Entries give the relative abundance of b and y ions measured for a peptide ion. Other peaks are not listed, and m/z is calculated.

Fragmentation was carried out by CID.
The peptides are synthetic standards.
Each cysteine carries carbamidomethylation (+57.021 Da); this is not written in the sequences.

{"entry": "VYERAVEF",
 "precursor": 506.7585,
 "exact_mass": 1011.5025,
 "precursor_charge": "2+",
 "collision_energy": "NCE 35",
 "data": [[166.09, 609, "y1"], [263.14, 190, "b2"], [295.13, 290, "y2"], [310.16, 20, "b5²⁺"], [359.70, 250, "b6²⁺"], [375.69, 30, "y6²⁺"], [392.18, 90, "b3"], [394.20, 120, "y3"], [424.22, 999, "b7²⁺"], [457.22, 110, "y7²⁺"], [465.23, 40, "y4"], [548.28, 60, "b4"], [619.32, 110, "b5"], [621.34, 90, "y5"], [718.39, 949, "b6"], [750.38, 440, "y6"], [847.43, 969, "b7"], [913.44, 50, "y7"]]}

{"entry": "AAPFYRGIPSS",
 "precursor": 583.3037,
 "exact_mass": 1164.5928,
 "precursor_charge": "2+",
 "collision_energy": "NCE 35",
 "data": [[290.13, 290, "y3"], [460.24, 20, "y5"], [487.27, 30, "b9²⁺"], [512.27, 999, "y9²⁺"], [530.78, 30, "b10²⁺"], [547.79, 30, "y10²⁺"], [550.27, 20, "b5"], [706.37, 10, "b6"], [779.40, 20, "y7"], [876.47, 609, "b8"], [1023.53, 20, "y9"]]}

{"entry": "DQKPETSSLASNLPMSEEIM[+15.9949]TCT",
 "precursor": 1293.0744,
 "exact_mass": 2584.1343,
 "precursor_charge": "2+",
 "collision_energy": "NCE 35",
 "data": [[528.18, 40, "y4"], [598.28, 20, "b5"], [641.26, 30, "y5"], [686.34, 20, "b13²⁺"], [699.33, 20, "b6"], [770.31, 30, "y6"], [786.36, 30, "b7"], [873.39, 20, "b8"], [899.35, 20, "y7"], [986.48, 150, "b9"], [1029.49, 20, "b19²⁺"], [1057.52, 200, "b10"], [1103.01, 20, "b20²⁺"], [1117.42, 20, "y9"], [1144.55, 130, "b11"], [1153.53, 60, "b21²⁺"], [1171.53, 100, "y21²⁺"], [1214.47, 999, "y10"], [1233.55, 120, "b22²⁺"], [1235.56, 120, "y22²⁺"], [1258.59, 170, "b12"], [1327.56, 150, "y11"], [1371.68, 699, "b13"], [1441.60, 50, "y12"], [1468.73, 10, "b14"], [1528.63, 160, "y13"], [1599.77, 200, "b15"], [1686.80, 30, "b16"], [1712.75, 20, "y15"], [1799.79, 30, "y16"], [1815.84, 60, "b17"], [1886.82, 10, "y17"], [1944.89, 40, "b18"], [1987.87, 10, "y18"]]}

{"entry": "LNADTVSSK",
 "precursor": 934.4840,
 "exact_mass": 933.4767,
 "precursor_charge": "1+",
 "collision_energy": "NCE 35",
 "data": [[299.17, 40, "b3"], [321.18, 410, "y3"], [414.20, 180, "b4"], [420.25, 320, "y4"], [515.25, 130, "b5"], [521.29, 999, "y5"], [614.31, 410, "b6"], [636.32, 370, "y6"], [701.35, 150, "b7"], [707.36, 500, "y7"], [788.38, 150, "b8"], [821.40, 170, "y8"]]}

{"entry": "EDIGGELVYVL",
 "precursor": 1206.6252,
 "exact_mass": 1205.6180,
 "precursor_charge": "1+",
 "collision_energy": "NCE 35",
 "data": [[606.39, 20, "y5"], [714.33, 60, "b7"], [813.40, 370, "b8"], [962.56, 110, "y9"], [976.46, 420, "b9"], [1075.53, 999, "b10"]]}

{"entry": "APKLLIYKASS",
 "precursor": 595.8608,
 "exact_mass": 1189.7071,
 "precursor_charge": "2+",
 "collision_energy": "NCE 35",
 "data": [[193.08, 20, "y2"], [262.18, 30, "b5²⁺"], [264.12, 20, "y3"], [278.14, 40, "y5²⁺"], [297.19, 160, "b3"], [318.73, 10, "b6²⁺"], [391.23, 90, "y7²⁺"], [392.21, 340, "y4"], [400.26, 50, "b7²⁺"], [410.28, 460, "b4"], [447.77, 80, "y8²⁺"], [464.30, 240, "b8²⁺"], [499.82, 400, "b9²⁺"], [511.82, 999, "y9²⁺"], [523.36, 589, "b5"], [543.34, 689, "b10²⁺"], [555.28, 549, "y5"], [560.34, 370, "y10²⁺"], [636.44, 509, "b6"], [668.36, 549, "y6"], [781.45, 799, "y7"], [799.51, 340, "b7"], [894.53, 470, "y8"], [927.60, 230, "b8"], [998.64, 90, "b9"], [1022.62, 140, "y9"], [1085.67, 10, "b10"]]}

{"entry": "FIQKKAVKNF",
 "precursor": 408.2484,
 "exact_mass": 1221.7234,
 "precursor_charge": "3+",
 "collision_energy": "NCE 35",
 "data": [[166.09, 100, "y1"], [261.16, 166, "b2"], [280.13, 67, "y2"], [323.21, 100, "b5²⁺"], [353.72, 166, "y6²⁺"], [389.22, 67, "b3"], [417.76, 33, "y7²⁺"], [472.31, 733, "b8²⁺"], [481.79, 533, "y8²⁺"], [507.29, 100, "y4"], [529.33, 133, "b9²⁺"], [538.33, 999, "y9²⁺"], [578.33, 166, "y5"], [706.42, 33, "y6"]]}

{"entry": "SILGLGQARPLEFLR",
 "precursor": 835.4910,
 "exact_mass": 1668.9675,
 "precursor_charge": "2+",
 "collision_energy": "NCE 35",
 "data": [[435.27, 357, "y3"], [564.31, 71, "y4"], [593.84, 143, "y10²⁺"], [650.38, 71, "y11²⁺"], [669.39, 143, "b7"], [678.89, 285, "y12²⁺"], [691.89, 143, "b13²⁺"], [735.43, 214, "y13²⁺"], [740.43, 143, "b8"], [774.45, 999, "y6"], [791.98, 143, "y14²⁺"], [896.53, 500, "b9"], [1106.67, 71, "b11"], [1129.65, 143, "y9"], [1235.71, 856, "b12"], [1382.78, 143, "b13"], [1495.86, 571, "b14"]]}

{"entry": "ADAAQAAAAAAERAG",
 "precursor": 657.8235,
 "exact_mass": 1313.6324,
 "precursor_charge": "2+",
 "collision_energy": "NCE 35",
 "data": [[258.11, 30, "b3"], [303.18, 100, "y3"], [329.15, 40, "b4"], [432.22, 150, "y4"], [457.20, 60, "b5"], [493.75, 20, "y11²⁺"], [503.26, 280, "y5"], [528.24, 110, "b6"], [529.27, 50, "y12²⁺"], [564.79, 20, "y13²⁺"], [574.29, 300, "y6"], [584.79, 999, "b13²⁺"], [599.28, 310, "b7"], [620.31, 569, "b14²⁺"], [622.30, 10, "y14²⁺"], [645.33, 180, "y7"], [670.32, 120, "b8"], [716.37, 240, "y8"], [741.35, 220, "b9"], [787.41, 220, "y9"], [812.39, 240, "b10"], [858.44, 180, "y10"], [883.43, 130, "b11"], [986.50, 70, "y11"], [1012.47, 90, "b12"], [1168.57, 10, "b13"]]}

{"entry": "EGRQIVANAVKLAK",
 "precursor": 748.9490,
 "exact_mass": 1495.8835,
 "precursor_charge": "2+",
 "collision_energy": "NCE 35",
 "data": [[331.23, 138, "y3"], [343.17, 34, "b3"], [434.74, 34, "b8²⁺"], [457.30, 34, "y9²⁺"], [459.33, 86, "y4"], [470.25, 155, "b9²⁺"], [471.23, 52, "b4"], [519.79, 362, "b10²⁺"], [558.40, 52, "y5"], [583.84, 69, "b11²⁺"], [584.32, 241, "b5"], [629.43, 241, "y6"], [640.38, 999, "b12²⁺"], [655.92, 69, "y12²⁺"], [675.90, 861, "b13²⁺"], [683.38, 379, "b6"], [684.43, 964, "y13²⁺"], [754.42, 138, "b7"], [814.51, 86, "y8"], [868.46, 86, "b8"], [913.58, 69, "y9"], [939.50, 224, "b9"], [1026.67, 52, "y10"], [1038.57, 810, "b10"], [1154.73, 52, "y11"], [1166.66, 310, "b11"], [1279.75, 52, "b12"], [1350.79, 86, "b13"], [1367.85, 17, "y13"]]}

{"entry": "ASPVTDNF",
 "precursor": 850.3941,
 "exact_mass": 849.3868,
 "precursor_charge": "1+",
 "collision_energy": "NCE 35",
 "data": [[280.13, 20, "y2"], [355.20, 20, "b4"], [395.16, 10, "y3"], [456.25, 30, "b5"], [496.20, 120, "y4"], [571.27, 60, "b6"], [685.32, 340, "b7"], [692.33, 999, "y6"]]}

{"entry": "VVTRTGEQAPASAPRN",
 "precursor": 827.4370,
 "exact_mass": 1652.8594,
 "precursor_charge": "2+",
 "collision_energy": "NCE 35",
 "data": [[386.21, 61, "y3"], [456.29, 61, "b4"], [457.25, 77, "y4"], [520.28, 15, "b10²⁺"], [520.76, 31, "y10²⁺"], [544.28, 61, "y5"], [549.27, 15, "y11²⁺"], [555.80, 31, "b11²⁺"], [557.34, 15, "b5"], [599.79, 31, "y12²⁺"], [614.36, 31, "b6"], [615.32, 31, "y6"], [634.83, 15, "b13²⁺"], [677.84, 92, "y13²⁺"], [683.36, 31, "b14²⁺"], [712.37, 307, "y7"], [728.37, 61, "y14²⁺"], [743.40, 400, "b7"], [761.41, 738, "b15²⁺"], [777.90, 61, "y15²⁺"], [783.41, 999, "y8"], [871.46, 77, "b8"], [911.47, 246, "y9"], [942.50, 215, "b9"], [1039.55, 15, "b10"], [1040.51, 31, "y10"], [1097.53, 108, "y11"], [1110.59, 108, "b11"], [1197.62, 61, "b12"], [1198.58, 154, "y12"], [1268.66, 292, "b13"]]}